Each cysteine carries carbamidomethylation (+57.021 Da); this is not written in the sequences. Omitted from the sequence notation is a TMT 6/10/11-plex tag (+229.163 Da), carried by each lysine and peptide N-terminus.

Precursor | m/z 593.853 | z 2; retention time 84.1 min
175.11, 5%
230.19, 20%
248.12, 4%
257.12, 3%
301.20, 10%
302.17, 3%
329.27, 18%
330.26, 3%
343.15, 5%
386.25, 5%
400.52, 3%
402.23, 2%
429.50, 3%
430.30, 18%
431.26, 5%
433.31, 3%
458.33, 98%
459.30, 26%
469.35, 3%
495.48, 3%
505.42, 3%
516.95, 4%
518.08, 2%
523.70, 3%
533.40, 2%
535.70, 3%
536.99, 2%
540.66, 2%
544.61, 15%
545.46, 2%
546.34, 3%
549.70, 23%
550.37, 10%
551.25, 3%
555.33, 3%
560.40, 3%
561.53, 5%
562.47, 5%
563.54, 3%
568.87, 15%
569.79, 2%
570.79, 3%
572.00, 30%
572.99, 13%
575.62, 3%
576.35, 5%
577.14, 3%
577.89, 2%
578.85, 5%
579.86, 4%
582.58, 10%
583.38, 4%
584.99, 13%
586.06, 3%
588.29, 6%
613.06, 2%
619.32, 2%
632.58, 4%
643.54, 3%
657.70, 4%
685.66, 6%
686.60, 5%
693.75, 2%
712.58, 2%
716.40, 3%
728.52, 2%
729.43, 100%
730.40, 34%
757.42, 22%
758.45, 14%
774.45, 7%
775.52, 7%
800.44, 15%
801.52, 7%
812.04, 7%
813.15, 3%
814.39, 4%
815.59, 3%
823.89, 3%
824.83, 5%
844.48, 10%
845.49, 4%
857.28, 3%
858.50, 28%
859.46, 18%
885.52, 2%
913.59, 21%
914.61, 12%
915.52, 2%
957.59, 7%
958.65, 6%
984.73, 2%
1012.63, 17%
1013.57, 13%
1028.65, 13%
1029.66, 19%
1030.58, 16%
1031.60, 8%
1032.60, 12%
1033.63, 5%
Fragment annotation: 175.11 [y1 +R] | 458.33 [y4 +AIV] | 757.42 [y7 +PSD] | 858.50 [y8 +T] | 329.27 [b1 +V] | 430.30 [b2 +T] | 729.43 [b5 +PSD] | 800.44 [b6 +A] | 913.59 [b7 +I] | 1012.63 [b8 +V] | 555.33 [y5-18] | 301.20 [a1] | 402.23 [a2] | 584.99 [parent-18(2+)] | 431.26 [b2 isotope] | 459.30 [y4 isotope] | 730.40 [b5 isotope] | 801.52 [b6 isotope] | 859.46 [y8 isotope] | 914.61 [b7 isotope] | 1013.57 [b8 isotope]
Plausible peptides:
  VTPSDAIVR, confident
Calculated monoisotopic mass: 1185.6920 Da
Neutral mass: 1185.691 Da
Stretches of unproven order: P3-D5

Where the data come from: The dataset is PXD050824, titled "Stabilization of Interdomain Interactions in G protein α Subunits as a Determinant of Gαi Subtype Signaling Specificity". Derived from Homo sapiens. Digestion: trypsin. Acquisition details: instrument Orbitrap Fusion, fragmentation CID. The fragment scans are low resolution (about ±0.5 m/z).